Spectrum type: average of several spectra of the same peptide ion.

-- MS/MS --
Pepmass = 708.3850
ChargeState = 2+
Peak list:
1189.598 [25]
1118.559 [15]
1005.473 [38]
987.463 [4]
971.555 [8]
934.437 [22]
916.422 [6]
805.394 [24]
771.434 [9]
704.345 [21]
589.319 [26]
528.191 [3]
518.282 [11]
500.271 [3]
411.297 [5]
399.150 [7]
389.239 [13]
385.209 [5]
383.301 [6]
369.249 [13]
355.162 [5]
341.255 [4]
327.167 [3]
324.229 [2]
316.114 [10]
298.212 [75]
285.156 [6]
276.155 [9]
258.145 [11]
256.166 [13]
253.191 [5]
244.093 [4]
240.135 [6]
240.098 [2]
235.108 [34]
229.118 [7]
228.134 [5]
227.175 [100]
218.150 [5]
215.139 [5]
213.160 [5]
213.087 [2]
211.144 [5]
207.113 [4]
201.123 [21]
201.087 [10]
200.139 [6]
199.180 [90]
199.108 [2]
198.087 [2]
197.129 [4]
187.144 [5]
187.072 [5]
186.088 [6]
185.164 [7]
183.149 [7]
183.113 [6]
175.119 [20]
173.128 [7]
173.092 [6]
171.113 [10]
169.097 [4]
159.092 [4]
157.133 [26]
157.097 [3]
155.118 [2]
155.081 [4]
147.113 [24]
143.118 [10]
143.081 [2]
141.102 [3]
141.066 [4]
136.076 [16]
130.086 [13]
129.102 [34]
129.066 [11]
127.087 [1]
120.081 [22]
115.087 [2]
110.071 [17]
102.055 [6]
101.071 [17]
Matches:
  ILALAETN[+0.9840]AELEK | 0.99
Chemical formula: C62H106N14O23 | Calculated mass: 1414.7555 Da | Bond coverage: 11 of 12
Peaks accounted for: 102.055 is immonium E, 129.102 is y1-H2O, 130.086 is y1-NH3, 147.113 is y1, 173.092 is internal-AE-CO, 187.072 is internal-N[+0.9840]A, 199.180 is a2, 201.087 is internal-AE, 227.175 is b2, 256.166 is internal-ALA, 258.145 is y2-H2O, 276.155 is y2, 298.212 is b3, 316.114 is internal-N[+0.9840]AE, 369.249 is internal-LALA, 383.301 is a4, 385.209 is internal-ALAE, 389.239 is y3, 411.297 is b4, 500.271 is y4-H2O, 518.282 is y4, 589.319 is y5, 704.345 is y6, 805.394 is y7, 916.422 is y8-H2O, 934.437 is y8, 987.463 is y9-H2O, 1005.473 is y9, 1118.559 is y10, 1189.598 is y11

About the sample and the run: The sample was taken from Escherichia coli. Fragmentation was done with HCD.